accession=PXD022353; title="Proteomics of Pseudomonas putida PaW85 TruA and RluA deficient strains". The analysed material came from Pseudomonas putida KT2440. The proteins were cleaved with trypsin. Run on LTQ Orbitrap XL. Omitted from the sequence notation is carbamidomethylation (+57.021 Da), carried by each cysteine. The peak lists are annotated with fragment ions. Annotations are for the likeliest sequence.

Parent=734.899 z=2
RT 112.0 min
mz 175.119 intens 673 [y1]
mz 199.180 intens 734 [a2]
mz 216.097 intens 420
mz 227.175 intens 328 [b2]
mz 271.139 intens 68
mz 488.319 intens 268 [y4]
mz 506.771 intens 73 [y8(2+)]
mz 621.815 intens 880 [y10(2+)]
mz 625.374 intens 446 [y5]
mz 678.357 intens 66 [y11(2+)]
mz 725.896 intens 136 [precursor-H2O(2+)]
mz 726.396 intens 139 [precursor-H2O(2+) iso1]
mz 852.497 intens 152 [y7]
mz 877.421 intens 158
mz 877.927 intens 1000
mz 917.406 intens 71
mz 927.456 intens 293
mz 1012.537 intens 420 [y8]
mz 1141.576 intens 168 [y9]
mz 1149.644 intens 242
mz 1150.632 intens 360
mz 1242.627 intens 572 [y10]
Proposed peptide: LLTECNLHTIVR - 99%
PTMs: only the fixed ones; Molecular formula: C63H109N19O19S; Monoisotopic mass: 1467.7868 Da; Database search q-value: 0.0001; Source protein: site-specific DNA-methyltransferase (adenine-specific) (hsdM, Q88DS8); Taxon: Pseudomonas putida; Order not shown by the fragments: N6-L7, T9-V11